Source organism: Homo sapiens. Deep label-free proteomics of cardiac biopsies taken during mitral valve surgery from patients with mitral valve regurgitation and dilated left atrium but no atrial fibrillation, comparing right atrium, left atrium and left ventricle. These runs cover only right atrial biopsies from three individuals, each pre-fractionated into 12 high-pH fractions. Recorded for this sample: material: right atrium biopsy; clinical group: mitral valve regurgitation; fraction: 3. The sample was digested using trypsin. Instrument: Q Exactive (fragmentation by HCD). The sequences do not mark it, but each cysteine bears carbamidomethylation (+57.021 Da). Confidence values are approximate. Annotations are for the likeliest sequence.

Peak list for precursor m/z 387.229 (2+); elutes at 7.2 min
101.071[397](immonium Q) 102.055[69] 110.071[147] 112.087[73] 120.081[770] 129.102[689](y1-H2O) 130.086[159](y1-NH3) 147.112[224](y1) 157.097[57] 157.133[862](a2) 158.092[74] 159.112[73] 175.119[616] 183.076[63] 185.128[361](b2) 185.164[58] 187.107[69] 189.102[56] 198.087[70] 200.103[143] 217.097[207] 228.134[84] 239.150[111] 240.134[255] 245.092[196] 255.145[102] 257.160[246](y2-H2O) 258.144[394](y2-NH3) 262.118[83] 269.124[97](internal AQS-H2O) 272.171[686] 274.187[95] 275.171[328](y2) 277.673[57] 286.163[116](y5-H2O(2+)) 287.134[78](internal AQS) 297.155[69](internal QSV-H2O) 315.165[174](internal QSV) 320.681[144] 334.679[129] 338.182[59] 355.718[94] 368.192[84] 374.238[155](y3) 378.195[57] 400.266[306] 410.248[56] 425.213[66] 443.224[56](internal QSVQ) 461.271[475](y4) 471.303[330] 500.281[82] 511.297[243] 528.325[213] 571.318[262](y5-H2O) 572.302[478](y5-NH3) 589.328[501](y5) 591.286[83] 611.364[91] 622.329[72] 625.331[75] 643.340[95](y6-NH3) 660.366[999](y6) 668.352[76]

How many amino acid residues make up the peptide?
Peptide length = 7 residues.

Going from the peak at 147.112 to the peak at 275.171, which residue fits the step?
The gap comes to 128.059. The residue that fits is glutamine (Q), residue mass 128.059.

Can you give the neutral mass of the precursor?
772.443 Da, from (m/z − 1.00728) × 2.

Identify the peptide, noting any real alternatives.
LAQSVQK, probability 99%

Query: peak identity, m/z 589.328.
Ion: y5. m/z: 589.328. Corresponds to the last 5 residues (QSVQK), charge 1+.

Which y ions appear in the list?
y1, y2, y3, y4, y5 and y6.

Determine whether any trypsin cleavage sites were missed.
No site was missed.